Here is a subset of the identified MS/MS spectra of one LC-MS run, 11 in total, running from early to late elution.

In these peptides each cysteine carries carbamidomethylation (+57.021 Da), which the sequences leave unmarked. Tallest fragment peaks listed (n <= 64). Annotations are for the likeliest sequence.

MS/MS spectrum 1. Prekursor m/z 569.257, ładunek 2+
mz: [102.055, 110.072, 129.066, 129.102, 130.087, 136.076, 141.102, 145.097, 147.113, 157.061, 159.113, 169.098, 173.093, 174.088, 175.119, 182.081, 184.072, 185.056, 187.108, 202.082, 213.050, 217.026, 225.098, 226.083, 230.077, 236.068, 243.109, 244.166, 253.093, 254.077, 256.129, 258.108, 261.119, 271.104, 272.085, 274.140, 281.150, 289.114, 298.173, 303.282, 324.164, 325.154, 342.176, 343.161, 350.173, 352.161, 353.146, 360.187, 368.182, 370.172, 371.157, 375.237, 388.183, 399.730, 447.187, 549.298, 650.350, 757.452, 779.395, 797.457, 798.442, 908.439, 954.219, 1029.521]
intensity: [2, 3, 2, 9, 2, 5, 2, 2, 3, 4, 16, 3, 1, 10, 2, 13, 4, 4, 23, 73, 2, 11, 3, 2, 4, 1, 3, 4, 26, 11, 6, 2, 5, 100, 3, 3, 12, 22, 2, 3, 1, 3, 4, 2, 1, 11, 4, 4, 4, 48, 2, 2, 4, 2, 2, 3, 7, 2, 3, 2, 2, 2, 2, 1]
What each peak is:
- 102.055: immonium E
- 175.119: y1+
- 202.082: a2+
- 213.050: b2-NH3+
- 230.077: b2+
- 375.237: y3+
- 549.298: y5+
- 650.350: y6+
- 779.395: y7+
- 908.439: y8+
Putative IDs:
* DNEETSSLSR, probability 0.99
Matched intensity: 19%
Measured neutral mass: 1136.499 Da

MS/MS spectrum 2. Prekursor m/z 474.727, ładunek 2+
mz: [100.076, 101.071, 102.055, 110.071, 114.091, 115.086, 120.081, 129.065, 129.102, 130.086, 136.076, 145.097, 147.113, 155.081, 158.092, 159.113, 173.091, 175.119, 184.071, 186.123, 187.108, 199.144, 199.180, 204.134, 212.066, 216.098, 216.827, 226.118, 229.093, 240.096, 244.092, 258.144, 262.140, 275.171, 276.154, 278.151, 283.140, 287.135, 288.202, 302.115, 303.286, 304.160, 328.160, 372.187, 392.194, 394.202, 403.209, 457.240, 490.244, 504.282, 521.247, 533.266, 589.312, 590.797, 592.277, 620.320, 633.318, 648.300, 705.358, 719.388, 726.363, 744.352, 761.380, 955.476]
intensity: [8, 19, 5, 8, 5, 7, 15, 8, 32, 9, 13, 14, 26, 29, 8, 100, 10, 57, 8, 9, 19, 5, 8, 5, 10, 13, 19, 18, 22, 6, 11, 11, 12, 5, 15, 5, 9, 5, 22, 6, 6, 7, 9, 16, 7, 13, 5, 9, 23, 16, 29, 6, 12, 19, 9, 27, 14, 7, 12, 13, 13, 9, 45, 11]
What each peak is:
- 102.055: immonium E
- 129.102: y1-H2O+
- 130.086: y1-NH3+
- 147.113: y1+
- 216.098: a2+
- 244.092: b2+
- 278.151: y2+
- 287.135: a3+
- 392.194: y3+
- 705.358: y6+
Putative IDs:
* NEAIENMK, probability 0.90
Matched intensity: 13%
Measured neutral mass: 947.439 Da

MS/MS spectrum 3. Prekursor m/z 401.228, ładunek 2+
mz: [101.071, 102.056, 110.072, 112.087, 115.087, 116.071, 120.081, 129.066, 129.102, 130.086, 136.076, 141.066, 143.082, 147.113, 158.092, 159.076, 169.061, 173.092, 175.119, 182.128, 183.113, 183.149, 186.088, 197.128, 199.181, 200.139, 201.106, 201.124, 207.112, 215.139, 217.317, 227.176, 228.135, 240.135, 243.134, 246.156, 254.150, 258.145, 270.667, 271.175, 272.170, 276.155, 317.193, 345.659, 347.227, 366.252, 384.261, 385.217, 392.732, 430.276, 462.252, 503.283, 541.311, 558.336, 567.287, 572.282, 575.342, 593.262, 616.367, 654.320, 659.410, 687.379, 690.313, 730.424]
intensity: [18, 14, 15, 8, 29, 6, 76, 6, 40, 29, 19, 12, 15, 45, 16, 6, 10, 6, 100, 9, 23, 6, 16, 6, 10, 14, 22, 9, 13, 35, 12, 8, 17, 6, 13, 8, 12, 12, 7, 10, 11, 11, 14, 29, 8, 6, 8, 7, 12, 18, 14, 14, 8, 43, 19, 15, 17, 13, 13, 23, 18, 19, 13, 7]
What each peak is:
- 102.056: immonium E
- 129.102: y1-H2O+
- 130.086: y1-NH3+
- 147.113: y1+
- 158.092: a2+
- 169.061: b2-NH3+
- 186.088: b2+
- 258.145: y2-H2O+
- 271.175: a3+
- 276.155: y2+
- 503.283: y4+
- 616.367: y5+
Putative IDs:
* ANINIEK, probability 0.99
Matched intensity: 21%
Measured neutral mass: 800.441 Da

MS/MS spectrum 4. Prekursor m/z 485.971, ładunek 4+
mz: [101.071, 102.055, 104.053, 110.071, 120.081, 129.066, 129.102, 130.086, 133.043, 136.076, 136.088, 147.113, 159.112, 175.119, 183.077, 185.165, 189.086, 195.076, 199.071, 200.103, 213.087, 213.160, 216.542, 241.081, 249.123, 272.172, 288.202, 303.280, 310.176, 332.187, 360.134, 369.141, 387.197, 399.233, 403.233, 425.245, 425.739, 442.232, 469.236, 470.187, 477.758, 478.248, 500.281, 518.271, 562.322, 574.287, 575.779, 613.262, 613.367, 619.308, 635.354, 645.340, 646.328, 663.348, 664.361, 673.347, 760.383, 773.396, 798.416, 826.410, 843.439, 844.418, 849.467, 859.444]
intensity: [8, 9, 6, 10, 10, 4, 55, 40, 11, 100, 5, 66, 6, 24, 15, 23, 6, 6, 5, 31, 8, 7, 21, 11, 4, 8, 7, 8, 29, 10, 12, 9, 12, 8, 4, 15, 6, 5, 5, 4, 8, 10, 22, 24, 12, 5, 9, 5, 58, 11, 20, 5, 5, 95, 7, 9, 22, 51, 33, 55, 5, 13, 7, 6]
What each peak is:
- 101.071: immonium Q
- 102.055: a1+
- 110.071: immonium H
- 175.119: y1+
- 241.081: b2-H2O+
- 288.202: y2+
- 332.187: y5++
- 369.141: b3-H2O+
- 425.245: y7++
- 470.187: b4-H2O+
- 518.271: y9++
- 562.322: y4+
- 575.779: y10++
- 619.308: y11++
- 849.467: y7+
Putative IDs:
* EEQTDTSDGESVTHHIR, probability 0.90
Matched intensity: 15%
Measured neutral mass: 1939.855 Da
Likely interfering peptide: RLETYYK (2+, m/z 486.76): y1+ 147.113, y2+ 310.176, b3+ 399.233, b4+ 500.281, y4+ 574.287, b5+ 663.348, b6+ 826.410

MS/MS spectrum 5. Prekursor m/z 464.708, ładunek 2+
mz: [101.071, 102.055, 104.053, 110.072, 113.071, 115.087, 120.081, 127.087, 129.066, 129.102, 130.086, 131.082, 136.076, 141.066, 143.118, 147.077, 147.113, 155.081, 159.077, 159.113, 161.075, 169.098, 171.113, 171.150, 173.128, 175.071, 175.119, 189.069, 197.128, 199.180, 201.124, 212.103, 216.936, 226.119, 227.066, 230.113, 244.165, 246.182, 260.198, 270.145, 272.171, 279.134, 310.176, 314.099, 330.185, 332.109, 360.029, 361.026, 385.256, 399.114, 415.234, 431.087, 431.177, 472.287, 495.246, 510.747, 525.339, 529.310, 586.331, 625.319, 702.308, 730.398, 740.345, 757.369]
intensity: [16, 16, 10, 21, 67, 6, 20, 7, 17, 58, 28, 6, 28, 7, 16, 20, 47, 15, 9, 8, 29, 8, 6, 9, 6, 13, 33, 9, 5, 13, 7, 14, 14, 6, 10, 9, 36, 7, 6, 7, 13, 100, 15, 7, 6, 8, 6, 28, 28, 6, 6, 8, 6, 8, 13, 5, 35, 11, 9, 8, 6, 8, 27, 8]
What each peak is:
- 102.055: immonium E
- 104.053: immonium M
- 129.102: y1-H2O+
- 130.086: y1-NH3+
- 136.076: immonium Y
- 147.113: y1+
- 161.075: a2+
- 189.069: b2+
- 310.176: y2+
- 625.319: y5+
- 740.345: y6+
Putative IDs:
* GMDSEVYK, probability 0.98
Matched intensity: 26%
Measured neutral mass: 927.401 Da

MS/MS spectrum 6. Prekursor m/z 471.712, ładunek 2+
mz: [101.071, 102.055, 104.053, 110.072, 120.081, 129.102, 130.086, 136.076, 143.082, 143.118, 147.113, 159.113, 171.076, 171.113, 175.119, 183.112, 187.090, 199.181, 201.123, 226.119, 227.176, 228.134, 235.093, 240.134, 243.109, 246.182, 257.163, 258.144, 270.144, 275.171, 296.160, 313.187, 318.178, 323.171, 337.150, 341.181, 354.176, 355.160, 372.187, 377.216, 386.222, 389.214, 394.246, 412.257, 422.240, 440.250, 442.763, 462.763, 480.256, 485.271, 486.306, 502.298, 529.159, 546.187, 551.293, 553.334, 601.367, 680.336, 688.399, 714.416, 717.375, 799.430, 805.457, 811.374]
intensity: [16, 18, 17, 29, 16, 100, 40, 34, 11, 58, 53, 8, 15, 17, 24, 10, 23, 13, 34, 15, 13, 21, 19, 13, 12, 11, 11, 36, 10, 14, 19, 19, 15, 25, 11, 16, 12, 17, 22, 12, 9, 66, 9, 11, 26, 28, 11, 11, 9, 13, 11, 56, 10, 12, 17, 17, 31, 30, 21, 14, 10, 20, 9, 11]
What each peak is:
- 102.055: immonium E
- 104.053: immonium M
- 120.081: immonium F
- 175.119: y1+
- 235.093: a2+
- 480.256: y4+
- 551.293: y5+
- 680.336: y6+
- 811.374: y7+
Putative IDs:
* MMEAFASR, probability 0.90
Matched intensity: 12%
Measured neutral mass: 941.409 Da

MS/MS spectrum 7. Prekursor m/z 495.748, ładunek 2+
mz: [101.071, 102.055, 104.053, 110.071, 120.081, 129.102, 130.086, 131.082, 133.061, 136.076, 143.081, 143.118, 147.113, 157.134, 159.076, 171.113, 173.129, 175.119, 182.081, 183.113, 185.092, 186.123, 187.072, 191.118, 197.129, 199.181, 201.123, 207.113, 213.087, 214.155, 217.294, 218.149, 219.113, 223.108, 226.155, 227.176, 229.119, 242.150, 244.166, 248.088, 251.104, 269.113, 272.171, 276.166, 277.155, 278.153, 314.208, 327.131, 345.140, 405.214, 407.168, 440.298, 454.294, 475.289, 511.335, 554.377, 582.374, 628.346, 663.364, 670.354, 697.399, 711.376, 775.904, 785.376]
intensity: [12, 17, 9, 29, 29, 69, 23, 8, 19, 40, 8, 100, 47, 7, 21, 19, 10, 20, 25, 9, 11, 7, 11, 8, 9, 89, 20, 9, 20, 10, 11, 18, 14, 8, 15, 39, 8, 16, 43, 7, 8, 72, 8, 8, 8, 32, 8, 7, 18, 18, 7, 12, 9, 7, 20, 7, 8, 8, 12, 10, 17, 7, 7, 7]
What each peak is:
- 101.071: a1+
- 133.061: y1+
- 136.076: immonium Y
- 214.155: a2+
- 242.150: b2+
- 248.088: y2+
- 327.131: y3-H2O+
- 345.140: y3+
- 405.214: b3+
- 628.346: b5-H2O+
Putative IDs:
* QIYIQPDN, probability 0.90
Matched intensity: 13%
Measured neutral mass: 989.481 Da

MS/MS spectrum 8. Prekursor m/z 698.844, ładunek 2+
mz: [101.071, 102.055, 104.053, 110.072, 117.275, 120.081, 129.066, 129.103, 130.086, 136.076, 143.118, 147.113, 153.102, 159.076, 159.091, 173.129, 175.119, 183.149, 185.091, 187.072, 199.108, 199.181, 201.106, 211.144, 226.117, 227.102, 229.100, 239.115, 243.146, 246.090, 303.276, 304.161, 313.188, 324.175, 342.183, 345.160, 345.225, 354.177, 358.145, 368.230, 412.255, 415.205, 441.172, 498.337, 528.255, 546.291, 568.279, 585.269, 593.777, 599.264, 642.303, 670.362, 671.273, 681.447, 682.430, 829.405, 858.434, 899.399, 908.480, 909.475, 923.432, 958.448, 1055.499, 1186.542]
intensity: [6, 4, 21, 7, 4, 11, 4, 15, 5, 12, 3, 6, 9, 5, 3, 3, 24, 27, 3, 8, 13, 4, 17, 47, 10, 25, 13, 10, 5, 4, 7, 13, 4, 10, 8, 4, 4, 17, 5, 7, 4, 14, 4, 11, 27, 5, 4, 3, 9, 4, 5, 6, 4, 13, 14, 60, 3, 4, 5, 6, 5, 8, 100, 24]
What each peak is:
- 102.055: immonium E
- 104.053: immonium M
- 159.076: internal GE-CO
- 175.119: y1+
- 183.149: a2+
- 187.072: internal GE
- 199.108: internal PE-CO
- 201.106: internal PM-CO
- 211.144: b2+
- 227.102: internal PE
- 229.100: internal PM
- 304.161: y2+
- 324.175: b3-H2O+
- 342.183: b3+
- 358.145: internal MPE
- 415.205: y7++
- 528.255: y9++
- 546.291: y4+
- 568.279: b5+
- 593.777: y10++
- 642.303: y11++
- 829.405: y7+
- 958.448: y8+
- 1055.499: y9+
- 1186.542: y10+
Putative IDs:
* LPMPEPGELEER, probability 0.99
Matched intensity: 66%
Measured neutral mass: 1395.673 Da

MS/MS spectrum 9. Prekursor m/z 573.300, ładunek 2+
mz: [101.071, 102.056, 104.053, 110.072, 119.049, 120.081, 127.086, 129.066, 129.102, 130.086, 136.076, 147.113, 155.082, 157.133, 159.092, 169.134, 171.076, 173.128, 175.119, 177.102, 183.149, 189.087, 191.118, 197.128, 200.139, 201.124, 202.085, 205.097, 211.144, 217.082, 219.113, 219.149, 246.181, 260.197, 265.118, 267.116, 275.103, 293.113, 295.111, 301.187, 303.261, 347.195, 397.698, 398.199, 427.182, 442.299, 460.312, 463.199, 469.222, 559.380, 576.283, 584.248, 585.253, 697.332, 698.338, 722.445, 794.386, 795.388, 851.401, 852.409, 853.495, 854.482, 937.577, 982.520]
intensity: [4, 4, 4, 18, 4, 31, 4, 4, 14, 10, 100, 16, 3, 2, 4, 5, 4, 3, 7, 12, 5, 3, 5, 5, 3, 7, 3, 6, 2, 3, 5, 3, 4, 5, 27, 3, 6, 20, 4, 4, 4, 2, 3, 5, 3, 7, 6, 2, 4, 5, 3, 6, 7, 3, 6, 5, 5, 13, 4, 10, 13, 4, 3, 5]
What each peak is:
- 102.056: immonium E
- 104.053: immonium M
- 129.102: y1-H2O+
- 130.086: y1-NH3+
- 136.076: immonium Y
- 147.113: y1+
- 173.128: internal SI-CO
- 201.124: internal SI
- 260.197: y2+
- 265.118: a2+
- 267.116: internal MY-CO
- 275.103: b2-H2O+
- 293.113: b2+
- 295.111: internal MY
- 442.299: y4-H2O+
- 460.312: y4+
- 559.380: y5+
- 722.445: y6+
- 982.520: y8+
Putative IDs:
* YEMYVSILK, probability 0.99
Matched intensity: 50%
Measured neutral mass: 1144.585 Da

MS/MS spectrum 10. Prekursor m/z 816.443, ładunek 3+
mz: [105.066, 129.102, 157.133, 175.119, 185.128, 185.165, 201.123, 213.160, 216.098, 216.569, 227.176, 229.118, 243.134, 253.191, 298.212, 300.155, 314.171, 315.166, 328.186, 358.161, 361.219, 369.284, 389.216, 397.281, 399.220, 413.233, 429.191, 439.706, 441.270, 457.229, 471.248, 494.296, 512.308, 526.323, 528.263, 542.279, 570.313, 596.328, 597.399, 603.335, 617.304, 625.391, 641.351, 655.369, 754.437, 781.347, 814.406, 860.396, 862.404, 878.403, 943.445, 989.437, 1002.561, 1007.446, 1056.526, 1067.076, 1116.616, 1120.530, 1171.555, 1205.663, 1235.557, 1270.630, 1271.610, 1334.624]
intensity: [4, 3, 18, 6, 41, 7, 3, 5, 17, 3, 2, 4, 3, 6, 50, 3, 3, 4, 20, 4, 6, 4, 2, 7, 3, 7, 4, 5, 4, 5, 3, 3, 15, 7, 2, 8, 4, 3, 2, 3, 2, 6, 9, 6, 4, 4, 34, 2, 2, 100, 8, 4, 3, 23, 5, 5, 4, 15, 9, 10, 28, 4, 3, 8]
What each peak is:
- 175.119: y1+
- 216.098: b2+
- 315.166: b3+
- 389.216: y3+
- 603.335: y11++
- 1002.561: y18++
- 1067.076: y19++
- 1116.616: y20++
- 1205.663: y11+
Putative IDs:
* SQVETDDLILKPGVVHVIDVDR, probability 0.90
Matched intensity: 9%
Measured neutral mass: 2446.307 Da
Likely interfering peptide: AILVDLEPGTM[Oxidation]DSVR (2+, m/z 816.42): b2+ 185.128, b3+ 298.212, y3+ 361.219, b4+ 397.281, b5+ 512.308, b6+ 625.391, b7+ 754.437, y7+ 781.347, y8+ 878.403, y9+ 1007.446, y10+ 1120.530, y11+ 1235.557, b12+ 1271.610, y12+ 1334.624

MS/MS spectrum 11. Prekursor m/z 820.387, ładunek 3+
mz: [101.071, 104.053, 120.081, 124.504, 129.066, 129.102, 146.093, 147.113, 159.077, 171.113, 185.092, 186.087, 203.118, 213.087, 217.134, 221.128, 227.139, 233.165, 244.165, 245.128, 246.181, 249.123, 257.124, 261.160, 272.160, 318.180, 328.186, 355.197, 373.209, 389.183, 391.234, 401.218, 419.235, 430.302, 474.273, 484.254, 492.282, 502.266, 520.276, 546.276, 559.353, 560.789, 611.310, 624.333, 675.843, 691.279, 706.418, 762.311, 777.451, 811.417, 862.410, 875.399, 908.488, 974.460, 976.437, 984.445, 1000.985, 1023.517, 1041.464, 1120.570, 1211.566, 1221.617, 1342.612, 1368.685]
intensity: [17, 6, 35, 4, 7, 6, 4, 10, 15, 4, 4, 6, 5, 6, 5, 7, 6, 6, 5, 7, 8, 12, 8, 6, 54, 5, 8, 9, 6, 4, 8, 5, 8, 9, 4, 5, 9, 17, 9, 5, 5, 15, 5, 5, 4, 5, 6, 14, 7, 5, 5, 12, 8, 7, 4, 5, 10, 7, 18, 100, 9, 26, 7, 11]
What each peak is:
- 101.071: a2+
- 104.053: immonium M
- 120.081: immonium F
- 129.066: b2+
- 129.102: y1-H2O+
- 147.113: y1+
- 257.124: b3+
- 318.180: internal FLG
- 546.276: internal PFLGM
- 624.333: y5+
- 984.445: y9+
- 1000.985: y19++
- 1041.464: y10+
- 1211.566: y12+
- 1342.612: y13+
Putative IDs:
* AGQSDPFLGMIMGLGGGMDFDSKK, probability 0.90
Matched intensity: 23%
Measured neutral mass: 2458.139 Da

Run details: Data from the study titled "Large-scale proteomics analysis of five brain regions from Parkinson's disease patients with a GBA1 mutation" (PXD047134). The sample comes from Homo sapiens. Experimental condition: material: brain tissue; clinical group: control. Digested with trypsin. MS instrument: Q Exactive HF | fragmentation: HCD.